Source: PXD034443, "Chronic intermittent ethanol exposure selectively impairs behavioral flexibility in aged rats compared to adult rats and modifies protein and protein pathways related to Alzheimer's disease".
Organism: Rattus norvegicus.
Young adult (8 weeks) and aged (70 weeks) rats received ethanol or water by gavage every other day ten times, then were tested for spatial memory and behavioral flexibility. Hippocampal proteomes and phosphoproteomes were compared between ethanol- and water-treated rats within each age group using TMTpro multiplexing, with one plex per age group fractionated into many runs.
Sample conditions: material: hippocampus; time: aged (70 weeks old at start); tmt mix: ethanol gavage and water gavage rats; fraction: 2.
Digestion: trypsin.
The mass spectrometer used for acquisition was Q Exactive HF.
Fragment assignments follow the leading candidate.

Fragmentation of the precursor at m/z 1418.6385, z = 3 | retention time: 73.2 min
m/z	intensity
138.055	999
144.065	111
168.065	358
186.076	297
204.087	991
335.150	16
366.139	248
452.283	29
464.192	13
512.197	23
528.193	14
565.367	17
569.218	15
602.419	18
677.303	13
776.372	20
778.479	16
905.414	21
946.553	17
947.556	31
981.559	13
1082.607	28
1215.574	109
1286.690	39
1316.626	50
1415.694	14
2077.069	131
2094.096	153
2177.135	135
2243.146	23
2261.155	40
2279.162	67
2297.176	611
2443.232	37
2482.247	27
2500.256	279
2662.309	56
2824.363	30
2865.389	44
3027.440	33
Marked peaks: y2 +C(cam)R at 335.150, y3 +E at 464.192, y5 +NV at 677.303, y6 +V at 776.372, y7 +E at 905.414, y10 +PNV at 1215.574, y11 +T at 1316.626, y12 +V at 1415.694, b1 +(tmtpro)-F at 452.283, b2 +L at 565.367, b4 +NV at 778.479, HexNAc fragment at 138.055, HexNAc fragment at 144.065, HexNAc-2H2O at 168.065, HexNAc-H2O at 186.076, HexNAc at 204.087, HexHexNAc at 366.139, HexHexNAcFuc at 512.197, Hex2HexNAc at 528.193, Y0 at 2094.096, Y1 at 2297.176, Y1+Fuc at 2443.232, Y2 at 2500.256, Y3 at 2662.309, Y4 at 2824.363
Sequence: (tmtpro)-FLNVTPNVEVNVEC(cam)R carrying about 2159 Da of N-glycan of unsettled composition, taking the precursor as the M+1 isotope peak (probable)